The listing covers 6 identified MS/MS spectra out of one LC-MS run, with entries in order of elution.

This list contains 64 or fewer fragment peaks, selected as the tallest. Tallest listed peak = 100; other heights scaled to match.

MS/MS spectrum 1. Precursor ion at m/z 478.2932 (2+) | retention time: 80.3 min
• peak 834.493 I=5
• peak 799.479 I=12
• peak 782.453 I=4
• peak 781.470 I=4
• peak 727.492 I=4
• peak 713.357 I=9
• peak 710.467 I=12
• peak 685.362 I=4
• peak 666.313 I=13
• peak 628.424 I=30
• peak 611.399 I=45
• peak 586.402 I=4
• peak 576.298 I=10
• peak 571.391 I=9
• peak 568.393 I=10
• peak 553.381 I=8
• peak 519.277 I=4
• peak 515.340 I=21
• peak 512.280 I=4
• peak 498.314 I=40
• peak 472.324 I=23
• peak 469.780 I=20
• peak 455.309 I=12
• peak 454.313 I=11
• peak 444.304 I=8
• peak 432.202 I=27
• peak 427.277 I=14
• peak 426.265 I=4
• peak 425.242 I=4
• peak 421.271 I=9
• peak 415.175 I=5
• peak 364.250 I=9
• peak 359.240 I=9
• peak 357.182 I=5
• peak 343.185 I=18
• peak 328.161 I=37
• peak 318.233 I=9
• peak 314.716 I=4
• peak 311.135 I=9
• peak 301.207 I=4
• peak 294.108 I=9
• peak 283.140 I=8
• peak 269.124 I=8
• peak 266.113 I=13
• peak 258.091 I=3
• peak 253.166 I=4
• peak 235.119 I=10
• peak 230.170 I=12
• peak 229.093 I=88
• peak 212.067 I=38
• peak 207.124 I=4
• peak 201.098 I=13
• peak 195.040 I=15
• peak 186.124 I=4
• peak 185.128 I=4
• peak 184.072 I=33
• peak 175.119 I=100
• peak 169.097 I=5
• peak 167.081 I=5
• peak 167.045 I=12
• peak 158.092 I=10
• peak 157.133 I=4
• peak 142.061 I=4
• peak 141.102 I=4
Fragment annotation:
175.119,y1 +R
444.304,y3 +IR
515.340,y4 +A
628.424,y5 +L
314.716,y5 2+
727.492,y6 +V
364.250,y6 2+
421.271,y7 2+ +N
229.093,b2 +NN
328.161,b3 +V
512.280,b5 +LA
781.470,b7 +IR
158.092,y1-NH3
427.277,y3-NH3
498.314,y4-NH3
611.399,y5-NH3
710.467,y6-NH3
212.067,b2-NH3
311.135,b3-NH3
201.098,a2
469.780,precursor-NH3 2+
157.133,internal LA-CO
185.128,internal LA
454.313,internal LAIR
Plausible peptides:
1. NNVLAIRR 99%
Calculated mass: 954.5723 Da

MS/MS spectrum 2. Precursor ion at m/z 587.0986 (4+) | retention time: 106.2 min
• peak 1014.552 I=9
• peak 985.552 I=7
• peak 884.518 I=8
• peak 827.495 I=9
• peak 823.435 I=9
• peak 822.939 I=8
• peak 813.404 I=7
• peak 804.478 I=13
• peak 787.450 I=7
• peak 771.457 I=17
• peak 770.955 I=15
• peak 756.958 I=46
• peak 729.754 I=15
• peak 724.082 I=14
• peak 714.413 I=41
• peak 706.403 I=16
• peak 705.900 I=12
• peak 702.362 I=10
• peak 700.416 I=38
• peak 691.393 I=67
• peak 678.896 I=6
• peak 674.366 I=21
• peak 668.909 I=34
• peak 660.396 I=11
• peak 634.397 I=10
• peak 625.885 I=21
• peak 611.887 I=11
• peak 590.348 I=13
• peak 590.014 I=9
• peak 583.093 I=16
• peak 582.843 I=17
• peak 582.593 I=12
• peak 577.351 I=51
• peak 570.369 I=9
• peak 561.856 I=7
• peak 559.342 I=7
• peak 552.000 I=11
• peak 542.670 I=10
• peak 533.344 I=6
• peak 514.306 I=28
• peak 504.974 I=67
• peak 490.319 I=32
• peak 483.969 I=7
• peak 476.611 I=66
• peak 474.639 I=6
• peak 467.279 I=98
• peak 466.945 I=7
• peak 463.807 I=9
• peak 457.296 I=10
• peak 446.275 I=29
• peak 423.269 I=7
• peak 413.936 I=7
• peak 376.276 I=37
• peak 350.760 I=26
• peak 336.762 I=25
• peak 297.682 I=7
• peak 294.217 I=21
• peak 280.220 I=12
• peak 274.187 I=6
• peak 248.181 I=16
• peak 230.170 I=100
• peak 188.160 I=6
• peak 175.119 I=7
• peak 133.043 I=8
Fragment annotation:
376.276,y1 +K(+229.16)
490.319,y2 +N
577.351,y3 +S
691.393,y4 +N
804.478,y5 +I
822.939,y12 2+
294.217,b1 2+ +(+229.16)-K(+229.16)
350.760,b2 2+ +I
463.807,b4 2+ +PE
570.369,b6 2+ +RG
634.397,b7 2+ +Q
423.269,b7 3+
714.413,b8 2+ +C(+57.02)
476.611,b8 3+
770.955,b9 2+ +I
514.306,b9 3+
827.495,b10 2+ +I
552.000,b10 3+
884.518,b11 2+ +N
590.014,b11 3+
559.342,y3-H2O
674.366,y4-NH3
787.450,y5-NH3
533.344,b5-NH3 2+
561.856,b6-NH3 2+
625.885,b7-NH3 2+
705.900,b8-NH3 2+
582.593,precursor-NH3 4+
133.043,imm. C(cam)
230.170,whole tag
582.843,precursor-NH3 4+ isotope
583.093,precursor-NH3 4+ 2nd isotope
590.348,b11 3+ isotope
706.403,b8-NH3 2+ isotope
771.457,b9 2+ isotope
823.435,y12 2+ isotope
Plausible peptides:
1. (+229.16)-K(+229.16)IPERGQC(+57.02)IINSNK(+229.16) isolated at M+1 99%
Calculated mass: 2343.3665 Da

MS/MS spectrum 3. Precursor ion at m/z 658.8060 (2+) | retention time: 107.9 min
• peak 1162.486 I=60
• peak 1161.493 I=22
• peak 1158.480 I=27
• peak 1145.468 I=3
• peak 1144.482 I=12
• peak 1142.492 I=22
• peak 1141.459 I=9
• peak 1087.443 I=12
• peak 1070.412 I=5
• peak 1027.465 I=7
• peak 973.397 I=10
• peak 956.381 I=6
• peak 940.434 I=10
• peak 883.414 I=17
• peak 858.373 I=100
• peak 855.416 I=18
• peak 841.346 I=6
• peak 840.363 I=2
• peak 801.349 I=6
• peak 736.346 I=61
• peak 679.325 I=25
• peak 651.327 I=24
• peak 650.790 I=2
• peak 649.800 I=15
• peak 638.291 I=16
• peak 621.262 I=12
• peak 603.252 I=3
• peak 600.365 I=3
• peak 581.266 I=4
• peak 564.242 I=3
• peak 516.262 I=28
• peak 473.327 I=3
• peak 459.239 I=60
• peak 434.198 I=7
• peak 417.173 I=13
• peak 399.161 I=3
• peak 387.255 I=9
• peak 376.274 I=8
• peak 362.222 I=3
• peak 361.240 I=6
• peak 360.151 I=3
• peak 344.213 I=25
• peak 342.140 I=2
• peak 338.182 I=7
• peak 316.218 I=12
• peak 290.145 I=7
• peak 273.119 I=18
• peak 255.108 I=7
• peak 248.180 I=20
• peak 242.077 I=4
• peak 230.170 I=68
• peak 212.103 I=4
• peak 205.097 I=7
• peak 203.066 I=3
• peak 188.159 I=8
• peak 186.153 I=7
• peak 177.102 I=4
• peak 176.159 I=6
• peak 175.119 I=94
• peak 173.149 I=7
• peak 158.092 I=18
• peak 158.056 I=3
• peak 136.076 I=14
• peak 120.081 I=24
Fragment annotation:
175.119,y1 +R
290.145,y2 +D
434.198,y4 +GS
581.266,y5 +F
638.291,y6 +G
801.349,y7 +Y
858.373,y8 +G
973.397,y9 +D
344.213,b1 +(+229.16)-N
459.239,b2 +D
516.262,b3 +G
679.325,b4 +Y
736.346,b5 +G
883.414,b6 +F
940.434,b7 +G
1027.465,b8 +S
1142.492,b9 +D
158.092,y1-NH3
273.119,y2-NH3
360.151,y3-NH3
417.173,y4-NH3
564.242,y5-NH3
621.262,y6-NH3
840.363,y8-H2O
841.346,y8-NH3
956.381,y9-NH3
316.218,a1
651.327,a4
855.416,a6
649.800,precursor-H2O 2+
177.102,internal GF-CO
203.066,internal SD
205.097,internal GF
120.081,imm. F
136.076,imm. Y
230.170,whole tag
Plausible peptides:
1. (+229.16)-NDGYGFGSDR 99%
Calculated mass: 1315.5996 Da
Peptide ends: one end was not made by the enzyme

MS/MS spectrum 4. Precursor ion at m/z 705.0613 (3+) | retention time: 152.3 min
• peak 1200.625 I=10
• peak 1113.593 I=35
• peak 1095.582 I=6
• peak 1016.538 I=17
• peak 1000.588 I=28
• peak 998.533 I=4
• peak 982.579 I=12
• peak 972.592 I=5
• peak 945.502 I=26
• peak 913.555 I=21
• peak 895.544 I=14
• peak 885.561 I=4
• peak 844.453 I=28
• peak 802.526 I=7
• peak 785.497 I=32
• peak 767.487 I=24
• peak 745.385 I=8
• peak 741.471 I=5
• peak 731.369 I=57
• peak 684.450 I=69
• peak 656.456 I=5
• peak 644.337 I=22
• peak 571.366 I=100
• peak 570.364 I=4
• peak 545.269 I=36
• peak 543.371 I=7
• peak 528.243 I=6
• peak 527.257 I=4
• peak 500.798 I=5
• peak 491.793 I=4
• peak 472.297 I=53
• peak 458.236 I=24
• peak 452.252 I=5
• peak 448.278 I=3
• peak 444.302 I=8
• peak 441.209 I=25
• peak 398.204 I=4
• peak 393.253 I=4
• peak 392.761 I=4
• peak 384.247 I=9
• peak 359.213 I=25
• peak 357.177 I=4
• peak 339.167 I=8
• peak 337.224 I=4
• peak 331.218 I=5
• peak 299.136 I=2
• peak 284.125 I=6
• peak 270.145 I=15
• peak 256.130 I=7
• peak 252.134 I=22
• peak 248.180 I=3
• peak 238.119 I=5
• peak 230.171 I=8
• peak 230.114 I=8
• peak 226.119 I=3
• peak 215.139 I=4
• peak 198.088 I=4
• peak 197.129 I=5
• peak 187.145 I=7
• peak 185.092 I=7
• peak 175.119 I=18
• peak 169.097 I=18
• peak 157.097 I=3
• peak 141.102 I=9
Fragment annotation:
175.119,y1 +R
458.236,y4 +PGE
545.269,y5 +S
745.385,y7 +SL
1016.538,y10 +GTL
1113.593,y11 +P
1200.625,y12 +S
359.213,b1 +(+229.16)-E
472.297,b2 +I
571.366,b3 +V
684.450,b4 +L
785.497,b5 +T
913.555,b6 +Q
1000.588,b7 +S
441.209,y4-NH3
527.257,y5-H2O
528.243,y5-NH3
998.533,y10-H2O
1095.582,y11-H2O
767.487,b5-H2O
895.544,b6-H2O
982.579,b7-H2O
331.218,a1
444.302,a2
543.371,a3
656.456,a4
885.561,a6
972.592,a7
157.097,internal SP-CO
185.092,internal SP
187.145,internal LT-CO
197.129,internal LT-H2O
215.139,internal LT
230.114,internal TQ
238.119,internal PGT-H2O
256.130,internal PGT
284.125,internal PGE
230.171,whole tag
Plausible peptides:
1. (+229.16)-EIVLTQSPGTLSLSPGER 99%
Calculated mass: 2112.1629 Da
Peptide ends: one end was not made by the enzyme

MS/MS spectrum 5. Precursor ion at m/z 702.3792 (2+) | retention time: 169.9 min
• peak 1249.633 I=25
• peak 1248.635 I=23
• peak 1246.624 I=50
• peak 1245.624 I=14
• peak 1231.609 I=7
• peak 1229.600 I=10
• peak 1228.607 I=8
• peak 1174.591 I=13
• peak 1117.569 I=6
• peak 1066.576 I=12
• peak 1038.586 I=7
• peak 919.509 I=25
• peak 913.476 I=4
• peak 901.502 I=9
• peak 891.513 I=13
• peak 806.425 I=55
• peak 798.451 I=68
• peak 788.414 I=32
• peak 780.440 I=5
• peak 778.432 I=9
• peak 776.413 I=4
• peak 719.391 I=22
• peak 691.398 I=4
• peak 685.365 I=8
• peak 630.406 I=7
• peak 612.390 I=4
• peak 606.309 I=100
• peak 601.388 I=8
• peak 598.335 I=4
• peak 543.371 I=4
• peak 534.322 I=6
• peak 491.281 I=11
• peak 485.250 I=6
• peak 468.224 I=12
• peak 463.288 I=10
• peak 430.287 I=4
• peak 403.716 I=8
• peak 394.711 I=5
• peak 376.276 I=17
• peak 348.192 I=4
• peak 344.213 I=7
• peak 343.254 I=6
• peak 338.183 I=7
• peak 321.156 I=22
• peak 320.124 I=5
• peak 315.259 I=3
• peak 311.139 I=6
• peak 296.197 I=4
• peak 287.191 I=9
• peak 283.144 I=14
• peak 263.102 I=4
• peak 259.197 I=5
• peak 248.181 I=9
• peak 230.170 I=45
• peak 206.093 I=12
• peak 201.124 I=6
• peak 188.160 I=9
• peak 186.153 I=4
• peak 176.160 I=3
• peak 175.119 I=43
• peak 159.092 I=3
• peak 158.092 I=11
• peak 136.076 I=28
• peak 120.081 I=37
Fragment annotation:
175.119,y1 +R
338.183,y2 +Y
485.250,y3 +F
598.335,y4 +L
685.365,y5 +S
798.451,y6 +I
913.476,y7 +D
1117.569,y9 +GF
287.191,b1 +(+229.16)-G
344.213,b2 +G
491.281,b3 +F
606.309,b4 +D
719.391,b5 +I
806.425,b6 +S
919.509,b7 +L
1066.576,b8 +F
158.092,y1-NH3
321.156,y2-NH3
468.224,y3-NH3
780.440,y6-H2O
788.414,b6-H2O
901.502,b7-H2O
259.197,a1
463.288,a3
691.398,a5
778.432,a6
891.513,a7
1038.586,a8
201.124,internal IS
263.102,internal FD
283.144,internal FY-CO
311.139,internal FY
320.124,internal GFD
348.192,internal SLF
120.081,imm. F
136.076,imm. Y
230.170,whole tag
Plausible peptides:
1. (+229.16)-GGFDISLFYR 99%
Calculated mass: 1402.7448 Da
Peptide ends: one end was not made by the enzyme

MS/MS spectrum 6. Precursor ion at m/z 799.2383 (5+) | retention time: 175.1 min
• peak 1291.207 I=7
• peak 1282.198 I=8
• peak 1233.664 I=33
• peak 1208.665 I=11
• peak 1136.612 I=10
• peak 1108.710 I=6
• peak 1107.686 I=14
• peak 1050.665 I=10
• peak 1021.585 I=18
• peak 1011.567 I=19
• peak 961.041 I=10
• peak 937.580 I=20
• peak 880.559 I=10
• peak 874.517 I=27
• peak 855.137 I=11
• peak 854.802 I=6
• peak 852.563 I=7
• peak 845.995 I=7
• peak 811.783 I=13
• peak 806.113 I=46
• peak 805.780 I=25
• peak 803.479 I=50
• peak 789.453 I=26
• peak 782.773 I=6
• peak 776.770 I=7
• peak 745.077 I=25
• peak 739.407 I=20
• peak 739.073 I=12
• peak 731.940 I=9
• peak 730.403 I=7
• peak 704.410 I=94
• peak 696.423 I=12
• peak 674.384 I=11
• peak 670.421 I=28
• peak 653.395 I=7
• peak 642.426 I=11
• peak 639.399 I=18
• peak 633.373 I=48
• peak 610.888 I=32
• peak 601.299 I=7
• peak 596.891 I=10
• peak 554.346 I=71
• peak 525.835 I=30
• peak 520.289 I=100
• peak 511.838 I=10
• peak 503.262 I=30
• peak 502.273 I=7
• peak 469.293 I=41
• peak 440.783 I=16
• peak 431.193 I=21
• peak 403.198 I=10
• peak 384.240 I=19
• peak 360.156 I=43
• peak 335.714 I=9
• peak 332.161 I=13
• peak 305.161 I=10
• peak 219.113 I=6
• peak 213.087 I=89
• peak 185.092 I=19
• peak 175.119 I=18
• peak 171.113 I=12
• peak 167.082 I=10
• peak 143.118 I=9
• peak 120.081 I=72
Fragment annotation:
175.119,y1 +R
520.289,y4 +PTF
633.373,y5 +I
704.410,y6 +A
803.479,y7 +V
874.517,y8 +A
1021.585,y9 +F
1136.612,y10 +D
1233.664,y11 +P
670.421,b5
335.714,b5 2+
384.240,b6 2+ +P
880.559,b7 +I
440.783,b7 2+
937.580,b8 +G
469.293,b8 2+
1050.665,b9 +I
525.835,b9 2+
1107.686,b10 +G
554.346,b10 2+
610.888,b11 2+ +I
639.399,b12 2+ +G
696.423,b13 2+ +N
731.940,b14 2+ +A
789.453,b15 2+ +D
845.995,b16 2+ +I
961.041,b18 2+ +TE
305.161,y2-NH3
503.262,y4-NH3
653.395,b5-NH3
642.426,a5
852.563,a7
143.118,internal AV-CO
171.113,internal AV
185.092,internal PD-CO
213.087,internal PD
219.113,internal FA
360.156,internal PDF
431.193,internal PDFA
601.299,internal PDFAVA
120.081,imm. F
Plausible peptides:
1. (+229.16)-RGGAVPIGIGIGNADITEM(+15.99)QTISFIPDFAVAIPTFR isolated at M+2 90%
Calculated mass: 3989.1287 Da

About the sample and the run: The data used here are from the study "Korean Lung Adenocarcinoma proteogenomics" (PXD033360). The sample under study is from Homo sapiens. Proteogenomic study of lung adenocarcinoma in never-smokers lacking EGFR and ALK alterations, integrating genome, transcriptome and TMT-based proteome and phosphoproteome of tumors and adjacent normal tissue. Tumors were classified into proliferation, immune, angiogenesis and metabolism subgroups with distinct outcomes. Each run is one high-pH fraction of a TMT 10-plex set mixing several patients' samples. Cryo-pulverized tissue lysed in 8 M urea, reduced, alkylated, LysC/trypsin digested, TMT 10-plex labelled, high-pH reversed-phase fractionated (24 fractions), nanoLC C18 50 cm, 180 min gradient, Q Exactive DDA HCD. Recorded for this sample: material: lung tissue; clinical group: never-smoker lung adenocarcinoma without EGFR or ALK alteration; extract: tryptic peptides, high-pH reversed-phase fraction, global proteome; fraction: 18. Protease for the digest: trypsin. Peptides were fragmented with HCD and the spectra were recorded on Q Exactive.